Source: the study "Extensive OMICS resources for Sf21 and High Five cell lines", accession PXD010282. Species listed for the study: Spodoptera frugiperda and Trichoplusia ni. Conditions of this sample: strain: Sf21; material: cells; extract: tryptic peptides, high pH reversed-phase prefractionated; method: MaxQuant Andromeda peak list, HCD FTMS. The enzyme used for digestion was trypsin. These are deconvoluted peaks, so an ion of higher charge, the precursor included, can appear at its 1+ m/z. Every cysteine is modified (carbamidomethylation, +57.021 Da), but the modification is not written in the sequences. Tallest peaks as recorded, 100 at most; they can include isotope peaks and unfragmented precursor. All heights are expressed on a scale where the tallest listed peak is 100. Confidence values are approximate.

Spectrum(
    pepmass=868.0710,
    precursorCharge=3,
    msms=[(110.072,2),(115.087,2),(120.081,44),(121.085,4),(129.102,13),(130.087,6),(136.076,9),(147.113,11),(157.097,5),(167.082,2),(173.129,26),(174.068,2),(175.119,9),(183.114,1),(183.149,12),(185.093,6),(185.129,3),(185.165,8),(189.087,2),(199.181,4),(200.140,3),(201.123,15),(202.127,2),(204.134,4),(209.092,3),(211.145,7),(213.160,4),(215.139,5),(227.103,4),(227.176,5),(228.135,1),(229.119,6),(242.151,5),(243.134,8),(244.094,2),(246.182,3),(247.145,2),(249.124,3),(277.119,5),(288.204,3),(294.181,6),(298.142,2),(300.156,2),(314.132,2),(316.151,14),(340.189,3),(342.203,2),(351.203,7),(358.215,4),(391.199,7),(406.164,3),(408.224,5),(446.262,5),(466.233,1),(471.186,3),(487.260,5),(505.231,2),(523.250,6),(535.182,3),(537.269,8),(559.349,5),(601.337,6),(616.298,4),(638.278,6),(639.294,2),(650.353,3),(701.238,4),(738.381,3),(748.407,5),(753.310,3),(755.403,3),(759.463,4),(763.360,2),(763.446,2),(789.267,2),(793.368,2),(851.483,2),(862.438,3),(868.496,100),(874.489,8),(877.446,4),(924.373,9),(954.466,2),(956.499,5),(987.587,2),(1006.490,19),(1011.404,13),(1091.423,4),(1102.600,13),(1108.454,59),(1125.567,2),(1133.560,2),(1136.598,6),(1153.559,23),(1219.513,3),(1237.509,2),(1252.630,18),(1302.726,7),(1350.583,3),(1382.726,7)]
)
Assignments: y1 at 147.113, y2 at 294.181, y3 at 408.224, y4 at 523.250, y5 at 638.278, y6 at 753.310, y8 at 924.373, y9 at 1011.404, y10 at 1108.454, y11 at 1237.509, y12 at 1350.583, b3 at 391.199, b5 at 601.337, b6 at 748.407, b7 at 877.446, b8 at 1006.490, b9 at 1153.559, b10 at 1252.630, y1-H2O at 129.102, y1-NH3 at 130.087, y10-NH3 at 1091.423, b2-NH3 at 227.103, a9 at 1125.567, int(PS-CO) at 157.097, int(PS-H2O) at 167.082, int(PL-CO) at 183.149, int(PS) at 185.093, int(VI-CO) at 185.165, int(PL) at 211.145, int(VI) at 213.160, int(IE-CO) at 215.139, int(IE) at 243.134, int(FV) at 247.145, int(FE-CO) at 249.124, int(FE) at 277.119, int(IEP) at 340.189, int(VIE) at 342.203, int(FPL) at 358.215, int(FEE) at 406.164, int(PSGND) at 471.186, int(PLFE) at 487.260, int(EEFV) at 505.231, int(PLFEE) at 616.298, immonium F at 120.081, immonium F isotope at 121.085
Hits:
1. KDFPLFEEFVIEPSGNDDDNFK [0.99]
Modifications: none | Formula: C119H168N26O40 | Calculated mass: 2601.1911 Da | Matched intensity: 51% | Cleavages seen: 17 of 21 | Measured neutral mass: 2601.191 Da | Order not fixed by the main ion series: K1-F3, P4-L5, G15-N16